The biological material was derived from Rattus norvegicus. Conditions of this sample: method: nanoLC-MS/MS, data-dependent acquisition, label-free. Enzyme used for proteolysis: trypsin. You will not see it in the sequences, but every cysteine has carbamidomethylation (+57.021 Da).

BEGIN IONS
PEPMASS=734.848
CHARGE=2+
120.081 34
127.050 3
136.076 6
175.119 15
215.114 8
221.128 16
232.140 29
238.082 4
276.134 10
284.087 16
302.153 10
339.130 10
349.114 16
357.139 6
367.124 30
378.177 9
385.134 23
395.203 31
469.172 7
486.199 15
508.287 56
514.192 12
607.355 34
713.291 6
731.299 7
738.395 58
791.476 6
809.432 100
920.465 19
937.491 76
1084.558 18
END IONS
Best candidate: N(-17.03)GETFQAMVLYGR
Certainty: 70%
Close rivals: none in contention
Annotated peaks:
- 175.119: y1
- 232.140: y2
- 395.203: y3
- 508.287: y4
- 607.355: y5
- 738.395: y6
- 809.432: y7
- 937.491: y8
- 1084.558: y9
- 284.087: b3
- 385.134: b4
- 731.299: b7
- 215.114: y2-NH3
- 378.177: y3-NH3
- 920.465: y8-NH3
- 367.124: b4-H2O
- 514.192: b5-H2O
- 713.291: b7-H2O
- 127.050: a2
- 357.139: a4
- 276.134: internal FQ
- 302.153: internal AMV
- 120.081: F immonium
- 136.076: Y immonium